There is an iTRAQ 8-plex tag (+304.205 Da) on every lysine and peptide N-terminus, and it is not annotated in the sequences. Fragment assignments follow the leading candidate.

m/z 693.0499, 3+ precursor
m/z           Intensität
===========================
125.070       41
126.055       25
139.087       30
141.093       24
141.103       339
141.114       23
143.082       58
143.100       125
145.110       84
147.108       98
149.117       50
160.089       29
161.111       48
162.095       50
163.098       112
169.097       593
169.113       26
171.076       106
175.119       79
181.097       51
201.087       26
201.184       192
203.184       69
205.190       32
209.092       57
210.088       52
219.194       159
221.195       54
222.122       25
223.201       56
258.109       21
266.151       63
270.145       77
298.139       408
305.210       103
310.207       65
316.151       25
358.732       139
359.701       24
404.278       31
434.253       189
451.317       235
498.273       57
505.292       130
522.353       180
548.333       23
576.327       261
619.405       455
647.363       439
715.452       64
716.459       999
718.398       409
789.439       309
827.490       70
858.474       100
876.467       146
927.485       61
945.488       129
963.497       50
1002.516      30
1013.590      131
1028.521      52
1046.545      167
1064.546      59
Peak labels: y1 at 451.32; y2 at 522.35; y3 at 619.41; y3(2+) at 310.21; y4 at 716.46; y4(2+) at 358.73; y7 at 1013.59; b1 at 434.25; b2 at 505.29; b3 at 576.33; b4 at 647.36; b5 at 718.40; b6 at 789.44; b7 at 876.47; b8 at 963.50; b9 at 1064.55; y5-18 at 827.49; b8-18 at 945.49; b9-18 at 1046.55; a3 at 548.33; internal PA-28 at 141.10; internal AA at 143.08; internal PA at 169.10; internal AE at 201.09; internal PPA at 266.15; internal TPA at 270.15; internal PAE at 298.14; cleaved tag at 305.21
Sequence: EAAAAASSTPAEPPAK
Match confidence: 99%
Other candidates: n/a
Modifications: only the fixed ones
Molecular formula: C76[13C]14H149N23[15N]2O30
Monoisotopic mass: 2076.1313 Da
Precursor mass error: -1.6 ppm
Cleavages seen: 13 of 15
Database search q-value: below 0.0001
Protein match: Brain abundant membrane attached signal protein 1 (A0A3Q1H150)
Location: 176-191
Observed mass: 2076.128 Da

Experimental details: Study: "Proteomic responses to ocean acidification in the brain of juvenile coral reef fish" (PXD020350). The sample was obtained from Acanthochromis polyacanthus. Sample conditions: material: whole brain; time: juvenile, 5 weeks old; extract: protein, tryptic peptides, SCX fractionated; mixed channels: control and elevated CO2 (short-term, long-term, inter-generational) for sensitive and tolerant parental phenotypes. Protease: trypsin. Measured on Q Exactive HF.